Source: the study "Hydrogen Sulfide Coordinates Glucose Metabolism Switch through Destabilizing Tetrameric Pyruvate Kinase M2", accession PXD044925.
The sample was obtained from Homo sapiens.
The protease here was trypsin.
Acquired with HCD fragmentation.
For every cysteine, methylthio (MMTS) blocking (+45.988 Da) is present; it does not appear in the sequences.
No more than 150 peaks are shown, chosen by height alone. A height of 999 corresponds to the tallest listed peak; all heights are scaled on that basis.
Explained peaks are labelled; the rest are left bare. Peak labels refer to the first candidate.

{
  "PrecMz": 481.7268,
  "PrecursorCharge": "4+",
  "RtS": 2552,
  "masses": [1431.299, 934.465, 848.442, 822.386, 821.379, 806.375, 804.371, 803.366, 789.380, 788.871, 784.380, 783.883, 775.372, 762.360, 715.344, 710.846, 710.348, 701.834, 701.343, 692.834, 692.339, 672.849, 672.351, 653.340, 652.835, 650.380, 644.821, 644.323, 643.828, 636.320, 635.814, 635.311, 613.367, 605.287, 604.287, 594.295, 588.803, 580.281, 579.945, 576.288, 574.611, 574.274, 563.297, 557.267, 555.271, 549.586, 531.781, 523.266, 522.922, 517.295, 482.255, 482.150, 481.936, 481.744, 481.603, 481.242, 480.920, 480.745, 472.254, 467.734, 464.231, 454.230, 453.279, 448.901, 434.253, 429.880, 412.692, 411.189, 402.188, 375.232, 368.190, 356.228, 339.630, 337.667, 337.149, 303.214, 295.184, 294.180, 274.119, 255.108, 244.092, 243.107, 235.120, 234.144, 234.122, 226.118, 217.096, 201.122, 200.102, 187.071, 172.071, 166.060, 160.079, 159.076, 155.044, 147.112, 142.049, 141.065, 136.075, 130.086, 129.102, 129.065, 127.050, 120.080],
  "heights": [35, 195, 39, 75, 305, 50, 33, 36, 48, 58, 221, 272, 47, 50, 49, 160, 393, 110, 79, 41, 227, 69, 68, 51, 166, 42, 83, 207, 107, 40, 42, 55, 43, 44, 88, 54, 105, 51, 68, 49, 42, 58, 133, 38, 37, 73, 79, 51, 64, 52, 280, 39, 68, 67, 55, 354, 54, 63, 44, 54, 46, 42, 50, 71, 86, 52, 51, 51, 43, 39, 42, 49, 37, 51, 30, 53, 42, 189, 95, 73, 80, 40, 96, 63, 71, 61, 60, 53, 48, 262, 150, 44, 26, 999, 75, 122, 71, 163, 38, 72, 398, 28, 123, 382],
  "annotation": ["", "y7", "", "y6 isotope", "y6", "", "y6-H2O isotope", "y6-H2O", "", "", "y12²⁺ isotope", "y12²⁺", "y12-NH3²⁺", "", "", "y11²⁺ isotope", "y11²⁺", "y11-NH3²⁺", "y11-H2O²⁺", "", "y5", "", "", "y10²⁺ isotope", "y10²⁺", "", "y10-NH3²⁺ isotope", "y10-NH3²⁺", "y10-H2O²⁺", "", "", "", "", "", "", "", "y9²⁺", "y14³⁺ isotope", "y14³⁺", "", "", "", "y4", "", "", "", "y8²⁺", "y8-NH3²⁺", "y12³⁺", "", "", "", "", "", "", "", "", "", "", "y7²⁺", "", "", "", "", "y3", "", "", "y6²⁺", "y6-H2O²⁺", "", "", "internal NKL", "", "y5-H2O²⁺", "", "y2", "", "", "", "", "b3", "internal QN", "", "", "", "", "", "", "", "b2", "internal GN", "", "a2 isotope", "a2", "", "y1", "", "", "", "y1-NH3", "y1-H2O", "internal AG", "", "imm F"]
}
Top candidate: DAGNFDQNKLEEEMRK
Certainty: 99%
Formula: C79H126N24O30S
Mass error: -0.6 ppm
Cleavages seen: 14 of 15
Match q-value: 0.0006
Protein: Probable ATP-dependent RNA helicase DDX46 (DDX46, Q7L014)
Species: Homo sapiens
Precursor neutral mass: 1922.878 Da
Order not shown by the fragments: D1-A2